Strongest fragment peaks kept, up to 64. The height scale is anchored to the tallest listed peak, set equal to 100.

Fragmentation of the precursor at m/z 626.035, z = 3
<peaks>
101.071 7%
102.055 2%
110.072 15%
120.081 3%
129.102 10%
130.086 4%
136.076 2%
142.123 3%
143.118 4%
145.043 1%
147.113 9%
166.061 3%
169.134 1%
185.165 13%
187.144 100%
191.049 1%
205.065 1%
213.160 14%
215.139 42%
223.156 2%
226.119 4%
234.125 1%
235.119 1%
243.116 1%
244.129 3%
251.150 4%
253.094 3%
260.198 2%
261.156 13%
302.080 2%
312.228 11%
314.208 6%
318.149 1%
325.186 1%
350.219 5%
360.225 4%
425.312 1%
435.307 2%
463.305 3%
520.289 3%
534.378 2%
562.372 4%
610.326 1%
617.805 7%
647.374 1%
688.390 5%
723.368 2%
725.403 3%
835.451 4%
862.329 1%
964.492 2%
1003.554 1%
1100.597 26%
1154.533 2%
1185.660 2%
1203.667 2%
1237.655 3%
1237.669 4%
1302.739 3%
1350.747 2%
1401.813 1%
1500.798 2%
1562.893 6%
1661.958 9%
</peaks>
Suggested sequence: TLVIVIHPNLETSVVNK - near certain
Mods: none
Molecular formula: C85H146N22O25
Matched intensity: 77%
Bond coverage: 10 of 16
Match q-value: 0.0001
From protein: Uncharacterized NAD(P)H oxidoreductase YrkL (yrkL, P54439)
Species: Bacillus subtilis
Precursor neutral mass: 1875.083 Da
Order not shown by the fragments: T1-L2, P8-E11, T12-V14
Peaks accounted for: 102.055 -> E immonium, 110.072 -> H immonium, 129.102 -> y1-H2O, 130.086 -> y1-NH3, 147.113 -> y1, 185.165 -> int LV-CO, 187.144 -> a2, 213.160 -> int LV, 215.139 -> b2, 223.156 -> int IH-CO, 235.119 -> int HP, 244.129 -> y2-NH3, 251.150 -> int IH, 261.156 -> y2, 312.228 -> int VIV, 314.208 -> b3, 325.186 -> int PNL, 350.219 -> int VIH, 360.225 -> y3, 425.312 -> int LVIV, 463.305 -> int IVIH, 610.326 -> y11-H2O^2, 647.374 -> y6, 725.403 -> y13^2, 1100.597 -> y10, 1237.655 -> y11, 1350.747 -> y12, 1562.893 -> y14, 1661.958 -> y15

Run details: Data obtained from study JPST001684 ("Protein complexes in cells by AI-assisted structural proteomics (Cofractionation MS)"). The sample derives from Bacillus subtilis subsp. subtilis str. 168. Sample details: strain: 168. Proteins were subjected to digestion with trypsin. Note that the instrument was Q Exactive.